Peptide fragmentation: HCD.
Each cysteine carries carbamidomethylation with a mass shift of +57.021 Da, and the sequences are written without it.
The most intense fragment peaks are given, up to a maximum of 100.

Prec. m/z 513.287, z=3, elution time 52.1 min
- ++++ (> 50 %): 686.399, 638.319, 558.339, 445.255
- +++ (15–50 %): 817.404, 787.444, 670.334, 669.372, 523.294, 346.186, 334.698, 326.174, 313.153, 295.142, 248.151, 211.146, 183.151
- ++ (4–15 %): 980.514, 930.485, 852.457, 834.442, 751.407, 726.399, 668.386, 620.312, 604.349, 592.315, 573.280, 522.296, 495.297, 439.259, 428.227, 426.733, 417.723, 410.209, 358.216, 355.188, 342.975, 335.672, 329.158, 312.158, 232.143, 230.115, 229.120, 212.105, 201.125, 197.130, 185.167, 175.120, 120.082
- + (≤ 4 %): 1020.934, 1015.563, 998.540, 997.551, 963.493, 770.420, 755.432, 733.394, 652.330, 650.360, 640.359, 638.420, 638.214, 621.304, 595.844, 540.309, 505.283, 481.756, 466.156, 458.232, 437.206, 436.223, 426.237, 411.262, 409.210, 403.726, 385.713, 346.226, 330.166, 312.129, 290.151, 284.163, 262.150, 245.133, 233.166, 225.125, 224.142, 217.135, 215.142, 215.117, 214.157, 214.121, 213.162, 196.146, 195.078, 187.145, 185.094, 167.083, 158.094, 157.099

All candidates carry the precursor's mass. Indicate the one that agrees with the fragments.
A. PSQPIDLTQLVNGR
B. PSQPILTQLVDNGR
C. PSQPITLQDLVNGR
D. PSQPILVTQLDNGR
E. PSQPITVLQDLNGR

Result: A, PSQPIDLTQLVNGR. Matched b and y ions per candidate: 16 for A, 8 for B, 11 for C, 8 for D and 8 for E.

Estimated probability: 0.99
Identified fragments: a2 = 157.099; y1-NH3 = 158.094; b2-H2O = 167.083; y1 = 175.120; b2 = 185.094; int. LV-CO = 185.167; int. LT-CO = 187.145; int. LT-H2O = 197.130; int. ID-CO = 201.125; int. TQ-H2O = 212.105; int. LV = 213.162; int. VN = 214.121; y2-NH3 = 215.117; int. LT = 215.142; int. ID = 229.120; int. TQ = 230.115; y2 = 232.143; b3-H2O = 295.142; b3 = 313.153; int. PID = 326.174; y3-NH3 = 329.158; y3 = 346.186; y7-NH3++ = 385.713; b4 = 410.209; int. SQPI = 426.237; y4-NH3 = 428.227; int. PIDL = 439.259; y4 = 445.255; int. DLTQ = 458.232; a5 = 495.297; b5-H2O = 505.283; b5 = 523.294; int. PIDLT = 540.309; y5 = 558.339; y11-H2O++ = 604.349; b6-H2O = 620.312; b6 = 638.319; y12-H2O++ = 668.386; y6-NH3 = 669.372; y6 = 686.399; b7-H2O = 733.394; b7 = 751.407; y7-NH3 = 770.420; y7 = 787.444; b8-H2O = 834.442; b8 = 852.457; b9-NH3 = 963.493; b9 = 980.514; y9-H2O = 997.551; y9-NH3 = 998.540; y9 = 1015.563
Probable co-eluting peptide: PIFPPWDR/2 at m/z 514.28, with b2 = 211.146; y2 = 290.151; b3 = 358.216; y4 = 573.280; y5 = 670.334; y6 = 817.404